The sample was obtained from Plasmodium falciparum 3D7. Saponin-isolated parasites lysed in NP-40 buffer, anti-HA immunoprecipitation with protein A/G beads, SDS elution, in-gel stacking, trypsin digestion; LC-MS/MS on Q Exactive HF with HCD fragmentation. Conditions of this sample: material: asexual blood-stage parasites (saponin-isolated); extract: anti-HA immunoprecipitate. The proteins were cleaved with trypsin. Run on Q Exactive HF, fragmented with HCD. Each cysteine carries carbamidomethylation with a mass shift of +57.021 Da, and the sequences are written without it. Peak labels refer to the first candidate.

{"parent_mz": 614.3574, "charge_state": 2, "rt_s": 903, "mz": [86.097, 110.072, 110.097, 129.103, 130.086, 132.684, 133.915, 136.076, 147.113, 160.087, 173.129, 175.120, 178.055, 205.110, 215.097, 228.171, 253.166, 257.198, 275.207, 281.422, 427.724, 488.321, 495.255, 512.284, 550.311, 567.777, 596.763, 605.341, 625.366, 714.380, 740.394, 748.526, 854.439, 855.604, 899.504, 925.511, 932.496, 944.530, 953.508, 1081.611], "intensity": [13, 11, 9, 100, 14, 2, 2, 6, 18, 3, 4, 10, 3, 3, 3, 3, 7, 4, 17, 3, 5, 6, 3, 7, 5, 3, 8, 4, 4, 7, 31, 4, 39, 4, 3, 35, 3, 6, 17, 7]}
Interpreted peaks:
147.113 y(1)
275.207 y(2)
488.321 y(4)
512.284 b(4)
625.366 b(5)
740.394 b(6)
854.439 b(7)
427.724 b(7)++
953.508 b(8)
1081.611 b(9)
129.103 y(1)-H2O
130.086 y(1)-NH3
257.198 y(2)-H2O
495.255 b(4)-NH3
925.511 a(8)
228.171 VK internal
86.097 Imm-L/I
Putative peptide: [Delta:H(2)C(2)]-LRSEIDNVKK
Confidence: 85%
Theoretical neutral mass: 1226.6983 Da | Precursor error: +1.6 ppm | Backbone bonds with an ion: 6 of 9 | From protein: Keratin, type II cytoskeletal 1 (KRT1, P04264) | Protein's organism: Homo sapiens | Precursor neutral mass: 1226.700 Da